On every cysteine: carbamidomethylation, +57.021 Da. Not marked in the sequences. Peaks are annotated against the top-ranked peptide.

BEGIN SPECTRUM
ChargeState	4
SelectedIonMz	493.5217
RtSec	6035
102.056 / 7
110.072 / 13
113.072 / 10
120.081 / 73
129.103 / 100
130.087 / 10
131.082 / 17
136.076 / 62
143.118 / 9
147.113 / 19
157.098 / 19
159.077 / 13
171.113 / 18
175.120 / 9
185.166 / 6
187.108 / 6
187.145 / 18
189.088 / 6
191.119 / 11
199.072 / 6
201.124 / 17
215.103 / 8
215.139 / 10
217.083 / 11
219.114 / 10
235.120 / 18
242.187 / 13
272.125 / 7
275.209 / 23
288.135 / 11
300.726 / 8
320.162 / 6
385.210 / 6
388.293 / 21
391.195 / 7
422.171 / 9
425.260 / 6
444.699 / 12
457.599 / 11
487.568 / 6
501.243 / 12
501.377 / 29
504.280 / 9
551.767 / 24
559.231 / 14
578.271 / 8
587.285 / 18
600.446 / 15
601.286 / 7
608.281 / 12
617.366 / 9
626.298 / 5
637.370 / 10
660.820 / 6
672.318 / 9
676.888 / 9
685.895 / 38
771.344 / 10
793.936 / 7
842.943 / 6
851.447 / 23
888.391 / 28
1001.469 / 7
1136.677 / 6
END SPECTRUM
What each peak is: 147.113 = y1; 275.209 = y2; 388.293 = y3; 501.377 = y4; 600.446 = y5; 300.726 = y5 2+; 1136.677 = y10; 637.370 = y11 2+; 685.895 = y12 2+; 457.599 = y12 3+; 793.936 = y14 2+; 851.447 = y15 2+; 171.113 = b2; 385.210 = b4; 601.286 = b6; 129.103 = y1-H2O; 130.087 = y1-NH3; 676.888 = y12-H2O 2+; 143.118 = a2; 242.187 = a3; 272.125 = GVD internal; 320.162 = GYV internal; 608.281 = PHTNTG internal; 110.072 = immonium H; 136.076 = immonium Y
Best candidate: LGVDTDPHTNTGYVIIKK (prob. 0.99)
Calculated mass: 1970.0473 Da | Cleavages seen: 11 of 17 | Species: Homo sapiens | Stretches of unproven order: L1-G2, T5-D6, T9-Y13

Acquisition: Source species: Homo sapiens. Recorded for this sample: material: colorectal tissue, microdissected cells (FFPE); clinical group: adenoma. Digest: trypsin. Tandem mass spectra were obtained by HCD.